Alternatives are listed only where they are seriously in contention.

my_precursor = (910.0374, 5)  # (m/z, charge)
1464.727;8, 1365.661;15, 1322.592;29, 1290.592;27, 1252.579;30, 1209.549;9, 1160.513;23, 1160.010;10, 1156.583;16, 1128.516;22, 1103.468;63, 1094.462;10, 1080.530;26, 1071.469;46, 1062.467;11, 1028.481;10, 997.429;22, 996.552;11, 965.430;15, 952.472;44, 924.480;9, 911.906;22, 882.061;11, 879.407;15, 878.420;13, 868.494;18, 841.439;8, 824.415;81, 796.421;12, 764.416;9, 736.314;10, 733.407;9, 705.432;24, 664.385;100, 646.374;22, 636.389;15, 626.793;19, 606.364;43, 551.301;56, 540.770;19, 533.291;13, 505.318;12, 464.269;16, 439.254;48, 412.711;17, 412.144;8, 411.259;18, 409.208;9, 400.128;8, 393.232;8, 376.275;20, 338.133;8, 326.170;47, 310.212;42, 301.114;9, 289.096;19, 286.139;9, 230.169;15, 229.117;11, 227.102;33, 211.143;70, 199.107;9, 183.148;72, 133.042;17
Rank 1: (tmt)-YASIC(cam)QQN(deam)GLVPIVEPEVLPDGDHDM(ox)EHC(cam)QYVTEK(tmt) (highly likely, 95%)
PTMs: a TMT 6/10/11-plex tag on the N-terminus, carbamidomethylation on C5, deamidation on N8, oxidation on M26, carbamidomethylation on C29 and a TMT 6/10/11-plex tag on K35
Chemical formula: C191[13C]8H307N47[15N]2O66S3
Bond coverage: 22 of 34
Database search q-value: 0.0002
From protein: Fructose-bisphosphate aldolase (ALDOB, A0ABI7WN22)
Position in protein: 202-236
Protein's organism: Felis catus
Marked peaks: 133.042 -> Imm-C(cam) | 183.148 -> internal-PI-CO | 199.107 -> internal-EP-CO | 211.143 -> internal-PI | 227.102 -> internal-EP | 229.117 -> internal-VE | 230.169 -> whole tag | 286.139 -> internal-N(deam)GL | 289.096 -> internal-C(cam)Q | 301.114 -> internal-QN(deam)G | 310.212 -> internal-LVP | 326.170 -> internal-VEP | 376.275 -> y1 | 393.232 -> b1 | 400.128 -> internal-HDM(ox) | 439.254 -> internal-PIVE | 464.269 -> b2 | 505.318 -> y2 | 533.291 -> b3-H2O | 551.301 -> b3 | 606.364 -> y3 | 636.389 -> a4 | 646.374 -> b4-H2O | 664.385 -> b4 | 705.432 -> y4 | 796.421 -> a5 | 824.415 -> b5 | 868.494 -> y5 | 882.061 -> y20 3+ | 924.480 -> a6 | 952.472 -> b6 | 965.430 -> y14-CH4SO 2+ | 996.552 -> y6 | 997.429 -> y14 2+ | 1071.469 -> y16-CH4SO 2+ | 1080.530 -> b7 | 1094.462 -> y16-H2O 2+ | 1103.468 -> y16 2+ | 1156.583 -> y7 | 1160.010 -> y17 2+ | 1160.513 -> y17 2+ iso1 | 1209.549 -> y18 2+ | 1252.579 -> b9 | 1290.592 -> y20-CH4SO 2+ | 1322.592 -> y20 2+ | 1365.661 -> b10 | 1464.727 -> b11

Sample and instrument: Sample origin: Felis catus. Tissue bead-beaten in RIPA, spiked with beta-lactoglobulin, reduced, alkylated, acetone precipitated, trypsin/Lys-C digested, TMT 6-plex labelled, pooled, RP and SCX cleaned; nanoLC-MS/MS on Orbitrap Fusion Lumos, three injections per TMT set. The sample: material: kidney cortex. Digest: trypsin. The mass spectrometer was Orbitrap Fusion Lumos.